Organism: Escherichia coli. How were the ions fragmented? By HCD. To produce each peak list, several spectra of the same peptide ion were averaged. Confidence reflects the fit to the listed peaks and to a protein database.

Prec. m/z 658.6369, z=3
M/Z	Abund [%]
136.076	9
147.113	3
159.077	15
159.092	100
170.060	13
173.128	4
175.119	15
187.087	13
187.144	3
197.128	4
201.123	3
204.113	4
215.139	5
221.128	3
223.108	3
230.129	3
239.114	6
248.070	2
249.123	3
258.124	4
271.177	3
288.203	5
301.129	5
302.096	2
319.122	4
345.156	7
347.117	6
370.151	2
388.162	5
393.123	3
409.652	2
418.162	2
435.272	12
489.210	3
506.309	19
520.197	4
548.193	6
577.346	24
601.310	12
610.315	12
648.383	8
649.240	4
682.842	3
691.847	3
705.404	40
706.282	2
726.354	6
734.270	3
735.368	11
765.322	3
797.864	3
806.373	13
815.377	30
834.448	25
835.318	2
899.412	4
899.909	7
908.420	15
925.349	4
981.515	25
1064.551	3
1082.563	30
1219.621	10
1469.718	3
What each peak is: 136.08 is immonium Y; 159.08 is b2+; 159.09 is immonium W; 175.12 is y1+; 221.13 is TF-CO internal; 230.13 is AW-CO internal; 239.11 is HT internal; 248.07 is C[Carbamidomethyl]S internal; 249.12 is TF internal; 258.12 is AW internal; 271.18 is y2-NH3+; 288.20 is y2+; 301.13 is YH internal; 319.12 is WC[Carbamidomethyl]-CO internal; 345.16 is b3+; 347.12 is WC[Carbamidomethyl] internal; 370.15 is SYH-H2O internal; 388.16 is SYH internal; 435.27 is y3+; 489.21 is SYHT internal; 506.31 is y4+; 548.19 is C[Carbamidomethyl]SYH internal; 577.35 is y5+; 601.31 is y11-H2O++; 610.32 is y11++; 648.38 is y6+; 682.84 is y12-H2O++; 691.85 is y12++; 705.40 is y7+; 726.35 is y13-H2O++; 735.37 is y13++; 806.37 is y14-H2O++; 815.38 is y14++; 834.45 is y8+; 899.41 is y15-H2O++; 899.91 is y15-NH3++; 908.42 is y15++; 981.52 is y9+; 1064.55 is y10-H2O+; 1082.56 is y10+; 1219.62 is y11+; 1469.72 is y13+
Possible identities:
#1 SAWC[Carbamidomethyl]SYHTFEGAAAFLR (almost certain, 99%)
PTMs: carbamidomethylation on C4 | Elemental formula: C90H124N24O25S | Monoisotopic mass: 1972.8890 Da | Matched intensity: 85% | Bonds covered: 15 of 16 | From protein: Bacterial non-heme ferritin (ftnA, P0A998) | Protein's organism: Escherichia coli